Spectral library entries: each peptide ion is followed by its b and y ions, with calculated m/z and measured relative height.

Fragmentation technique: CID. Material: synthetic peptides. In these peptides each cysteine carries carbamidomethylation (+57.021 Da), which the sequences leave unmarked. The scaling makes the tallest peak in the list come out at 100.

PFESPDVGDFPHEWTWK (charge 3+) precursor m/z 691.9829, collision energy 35
245.128, 17.5 (b2) / 310.663, 0.4 (y4^2+) / 333.192, 3.5 (y2) / 374.171, 15.4 (b3) / 375.184, 2.4 (y5^2+)
434.240, 5.2 (y3) / 443.714, 23.8 (y6^2+) / 461.203, 16.4 (b4) / 492.240, 18.6 (y7^2+) / 558.256, 1.0 (b5)
565.775, 17.6 (y8^2+) / 620.319, 9.4 (y4) / 623.288, 3.4 (y9^2+) / 663.293, 4.5 (b12^2+) / 673.283, 15.9 (b6)
727.815, 5.2 (b13^2+) / 749.362, 7.8 (y5) / 758.846, 7.6 (y12^2+) / 772.351, 4.1 (b7) / 807.373, 88.4 (y13^2+)
820.854, 3.0 (b14^2+) / 829.373, 3.4 (b8) / 850.889, 70.8 (y14^2+) / 886.421, 5.8 (y6) / 915.410, 100.0 (y15^2+)
944.400, 25.2 (b9) / 964.418, 3.1 (b16^2+) / 983.473, 25.3 (y7) / 988.944, 48.6 (y16^2+) / 1091.468, 3.4 (b10)
1130.542, 9.3 (y8) / 1245.569, 1.4 (y9) / 1302.590, 7.9 (y10) / 1325.580, 0.1 (b12) / 1401.659, 2.5 (y11)
1454.622, 0.3 (b13) / 1516.686, 0.6 (y12) / 1613.738, 0.1 (y13)

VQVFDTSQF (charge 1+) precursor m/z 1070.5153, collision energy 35
327.203, 3.6 (b3) / 381.177, 3.1 (y3) / 474.271, 6.3 (b4) / 482.225, 2.8 (y4) / 589.298, 16.5 (b5)
597.251, 9.0 (y5) / 690.346, 33.5 (b6) / 744.320, 25.1 (y6) / 777.378, 35.0 (b7) / 843.388, 29.0 (y7)
905.436, 100.0 (b8) / 971.447, 1.4 (y8)

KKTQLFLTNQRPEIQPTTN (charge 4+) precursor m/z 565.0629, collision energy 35
234.108, 6.6 (y2) / 287.185, 0.3 (b7^3+) / 300.197, 0.5 (b5^2+) / 335.156, 0.2 (y3) / 358.882, 0.1 (b9^3+)
373.732, 0.7 (b6^2+) / 401.568, 0.1 (b10^3+) / 430.274, 2.5 (b7^2+) / 432.209, 18.5 (y4) / 480.797, 0.8 (b8^2+)
485.953, 0.3 (b12^3+) / 486.303, 0.3 (b4) / 528.967, 1.7 (b13^3+) / 537.819, 0.7 (b9^2+) / 560.267, 0.1 (y5)
566.661, 0.1 (b14^3+) / 599.388, 0.3 (b5) / 601.848, 0.8 (b10^2+) / 609.348, 34.0 (b15^3+) / 641.699, 1.9 (b16^3+)
649.328, 0.2 (y11^2+) / 679.899, 0.7 (b11^2+) / 699.852, 1.7 (y12^2+) / 709.064, 100.0 (b18^3+) / 710.383, 29.6 (y18^3+)
728.425, 0.1 (b12^2+) / 746.456, 0.6 (b6) / 756.394, 0.1 (y13^2+) / 792.946, 1.6 (b13^2+) / 802.394, 0.2 (y7)
849.489, 2.2 (b14^2+) / 859.540, 0.3 (b7) / 886.471, 0.1 (y15^2+) / 899.447, 0.3 (y8) / 913.518, 8.9 (b15^2+)
950.500, 0.1 (y16^2+) / 960.588, 0.1 (b8) / 1012.568, 0.4 (b17^2+) / 1063.092, 0.1 (b18^2+) / 1358.790, 0.1 (b11)

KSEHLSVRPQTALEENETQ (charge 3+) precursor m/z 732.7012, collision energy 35
216.134, 0.1 (b2) / 248.124, 6.3 (y2) / 298.164, 0.1 (b5^2+) / 345.177, 0.8 (b3) / 377.167, 0.6 (y3)
391.214, 0.1 (b7^2+) / 469.264, 2.0 (b8^2+) / 482.236, 0.6 (b4) / 491.210, 1.4 (y4) / 517.791, 0.1 (b9^2+)
581.820, 1.4 (b10^2+) / 595.320, 1.5 (b5) / 620.252, 1.7 (y5) / 632.344, 1.3 (b11^2+) / 667.862, 2.8 (b12^2+)
682.352, 0.4 (b6) / 708.342, 0.7 (y12^2+) / 724.404, 10.7 (b13^2+) / 749.295, 1.1 (y6) / 757.876, 0.1 (y13^2+)
781.420, 0.9 (b7) / 788.926, 16.1 (b14^2+) / 801.392, 0.9 (y14^2+) / 853.447, 21.2 (b15^2+) / 857.934, 0.1 (y15^2+)
862.379, 1.7 (y7) / 910.469, 20.4 (b16^2+) / 926.463, 0.4 (y16^2+) / 933.416, 0.4 (y8) / 937.521, 0.2 (b8)
974.990, 89.2 (b17^2+) / 990.985, 0.4 (y17^2+) / 1025.514, 100.0 (b18^2+) / 1034.464, 1.9 (y9) / 1034.501, 1.9 (y18^2+)
1034.574, 1.9 (b9) / 1162.522, 0.1 (y10) / 1162.633, 0.1 (b10) / 1259.575, 0.6 (y11) / 1263.680, 0.1 (b11)
1334.718, 0.1 (b12) / 1415.676, 0.1 (y12) / 1447.802, 0.1 (b13) / 1601.777, 0.1 (y14) / 1705.887, 0.1 (b15)

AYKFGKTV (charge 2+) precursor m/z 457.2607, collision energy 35
219.134, 29.7 (y2) / 235.108, 20.7 (b2) / 276.163, 1.2 (y5^2+) / 340.211, 76.7 (y6^2+) / 347.229, 5.8 (y3)
348.197, 3.5 (b6^2+) / 363.203, 13.5 (b3) / 398.721, 76.1 (b7^2+) / 404.250, 26.7 (y4) / 421.742, 32.6 (y7^2+)
510.271, 24.3 (b4) / 551.319, 100.0 (y5) / 567.293, 7.9 (b5) / 679.414, 86.7 (y6) / 695.388, 85.9 (b6)
796.435, 6.6 (b7) / 842.477, 3.9 (y7)

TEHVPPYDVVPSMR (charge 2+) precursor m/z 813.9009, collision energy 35
231.098, 0.2 (b2) / 306.159, 2.2 (y2) / 368.156, 16.6 (b3) / 393.191, 1.7 (y3) / 402.208, 1.6 (y7^2+)
467.225, 22.3 (b4) / 470.214, 2.1 (b8^2+) / 490.244, 7.9 (y4) / 532.266, 2.7 (y9^2+) / 564.278, 3.0 (b5)
569.282, 11.8 (b10^2+) / 580.792, 10.2 (y10^2+) / 589.313, 2.7 (y5) / 617.809, 3.5 (b11^2+) / 630.326, 3.4 (y11^2+)
661.325, 2.4 (b12^2+) / 661.330, 2.4 (b6) / 688.381, 5.9 (y6) / 698.856, 6.1 (y12^2+) / 726.845, 4.6 (b13^2+)
763.377, 6.9 (y13^2+) / 803.408, 2.7 (y7) / 824.394, 1.3 (b7) / 939.421, 3.4 (b8) / 966.471, 1.7 (y8)
1038.489, 2.2 (b9) / 1063.524, 4.9 (y9) / 1137.557, 5.6 (b10) / 1160.577, 100.0 (y10) / 1234.610, 7.6 (b11)
1259.645, 5.1 (y11) / 1321.642, 2.4 (b12) / 1396.704, 0.4 (y12) / 1452.683, 2.7 (b13)

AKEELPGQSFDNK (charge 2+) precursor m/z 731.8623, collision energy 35
261.156, 8.0 (y2) / 329.182, 2.5 (b3) / 363.195, 0.1 (b7^2+) / 376.183, 2.0 (y3) / 398.185, 0.3 (y7^2+)
446.712, 0.7 (y8^2+) / 458.225, 3.0 (b4) / 470.740, 0.1 (b9^2+) / 503.254, 0.3 (y9^2+) / 523.251, 2.4 (y4)
544.275, 0.7 (b10^2+) / 567.775, 0.2 (y10^2+) / 571.309, 30.1 (b5) / 601.788, 0.1 (b11^2+) / 610.283, 8.0 (y5)
632.296, 3.3 (y11^2+) / 658.810, 0.4 (b12^2+) / 668.361, 1.8 (b6) / 696.344, 4.2 (y12^2+) / 725.383, 0.4 (b7)
738.342, 0.2 (y6) / 795.363, 4.4 (y7) / 853.441, 6.7 (b8) / 892.416, 100.0 (y8) / 940.473, 1.5 (b9)
1005.500, 13.2 (y9) / 1087.542, 2.7 (b10) / 1134.543, 8.3 (y10) / 1202.569, 22.4 (b11) / 1263.585, 15.0 (y11)
1316.612, 2.2 (b12)

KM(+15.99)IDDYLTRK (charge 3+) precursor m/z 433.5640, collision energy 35
147.113, 0.9 (y1) / 152.111, 0.1 (y2^2+) / 195.114, 0.5 (b3^2+) / 202.634, 1.4 (y3^2+) / 259.176, 7.2 (y4^2+)
276.138, 3.8 (b2) / 303.214, 2.2 (y2) / 310.141, 0.6 (b5^2+) / 340.708, 100.0 (y5^2+) / 389.222, 3.8 (b3)
391.673, 1.5 (b6^2+) / 398.222, 21.8 (y6^2+) / 404.262, 43.4 (y3) / 448.215, 0.2 (b7^2+) / 455.735, 1.3 (y7^2+)
504.249, 7.2 (b4) / 512.277, 5.8 (y8^2+) / 517.346, 20.8 (y4) / 576.790, 9.2 (b9^2+) / 585.795, 26.3 (y9^2+)
619.276, 30.6 (b5) / 680.409, 1.5 (y5) / 782.339, 10.6 (b6) / 795.436, 0.9 (y6) / 895.423, 0.7 (b7)
910.463, 0.7 (y7) / 996.471, 0.1 (b8) / 1023.547, 0.1 (y8)

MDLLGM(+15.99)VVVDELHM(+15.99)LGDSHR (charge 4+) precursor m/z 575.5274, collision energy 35
172.084, 0.1 (y4^3+) / 175.119, 1.8 (y1) / 191.091, 0.3 (y5^3+) / 200.109, 0.8 (y3^2+) / 247.075, 8.0 (b2)
257.622, 0.4 (y4^2+) / 286.133, 0.7 (y5^2+) / 312.178, 0.9 (y2) / 323.484, 0.2 (y8^3+) / 360.159, 10.4 (b3)
361.178, 2.5 (y9^3+) / 399.210, 4.4 (y3) / 404.193, 0.8 (y10^3+) / 416.193, 1.1 (y7^2+) / 442.535, 2.7 (y11^3+)
473.243, 4.6 (b4) / 475.558, 12.6 (y12^3+) / 484.722, 3.7 (y8^2+) / 508.581, 6.9 (y13^3+) / 514.237, 7.4 (y4)
530.264, 5.3 (b5) / 541.264, 9.7 (y9^2+) / 541.603, 9.7 (y14^3+) / 571.258, 0.1 (y5) / 590.615, 1.3 (y15^3+)
605.785, 5.0 (y10^2+) / 663.299, 17.3 (y11^2+) / 677.300, 10.1 (b6) / 684.342, 1.7 (y6) / 685.012, 47.3 (y18^3+)
708.997, 1.7 (b19^3+) / 712.833, 100.0 (y12^2+) / 734.862, 3.0 (b13^2+) / 762.367, 32.5 (y13^2+) / 776.368, 18.9 (b7)
808.380, 2.0 (b14^2+) / 811.901, 18.4 (y14^2+) / 831.378, 1.0 (y7) / 864.922, 0.6 (b15^2+) / 875.437, 5.5 (b8)
885.419, 1.5 (y15^2+) / 893.433, 0.1 (b16^2+) / 913.930, 12.4 (y16^2+) / 950.946, 0.4 (b17^2+) / 968.437, 1.9 (y8)
974.505, 0.5 (b9) / 994.462, 0.2 (b18^2+) / 1027.014, 0.3 (y18^2+) / 1062.992, 0.1 (b19^2+) / 1081.521, 0.1 (y9)
1089.532, 0.3 (b10) / 1218.574, 0.2 (b11)